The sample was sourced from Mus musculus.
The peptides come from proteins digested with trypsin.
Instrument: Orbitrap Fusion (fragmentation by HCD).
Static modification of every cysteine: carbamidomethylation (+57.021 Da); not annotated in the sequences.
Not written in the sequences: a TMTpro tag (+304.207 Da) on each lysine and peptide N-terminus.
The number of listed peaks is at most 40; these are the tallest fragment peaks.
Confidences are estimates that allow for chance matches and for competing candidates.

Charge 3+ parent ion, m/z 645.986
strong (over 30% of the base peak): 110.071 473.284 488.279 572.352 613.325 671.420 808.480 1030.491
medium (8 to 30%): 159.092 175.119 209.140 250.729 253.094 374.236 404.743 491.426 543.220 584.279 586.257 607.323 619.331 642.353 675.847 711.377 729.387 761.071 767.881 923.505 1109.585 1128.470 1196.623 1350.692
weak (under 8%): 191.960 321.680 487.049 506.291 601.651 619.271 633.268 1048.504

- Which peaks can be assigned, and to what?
  175.12 y1+ | 473.28 y4+ | 572.35 y5+ | 671.42 y6+ | 808.48 y7+ | 404.74 y7++ | 923.51 y8+ | 1109.59 y9+ | 1196.62 y10+ | 1350.69 y12+ | 675.85 y12++ | 586.26 b2+ | 1128.47 b7+ | 633.27 b8++ | 488.28 b2-H3PO4+ | 642.35 b4-H3PO4+ | 729.39 b5-H3PO4+ | 1030.49 b7-H3PO4+ | 584.28 b8-H3PO4++ | 613.33 p-H3PO4+++ | 253.09 internal DH | 543.22 internal PGSWD | 110.07 immonium H | 159.09 immonium W

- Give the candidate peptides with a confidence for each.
  #1 S[+79.9663]NPGSWDHVVGQIR (firm)

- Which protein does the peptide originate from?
  Isoform 4 of Synaptotagmin-7 (Syt7, Q9R0N7-4), residues 172 to 185; it is shared, with other genes numbering 3.

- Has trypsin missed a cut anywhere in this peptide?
  It has none.

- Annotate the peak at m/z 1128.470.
  m/z: 1128.470 | Ion: b7+ | Description: the first 7 residues (SNPGSWD), charge 1+

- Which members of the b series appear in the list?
  b2, b7 and b8.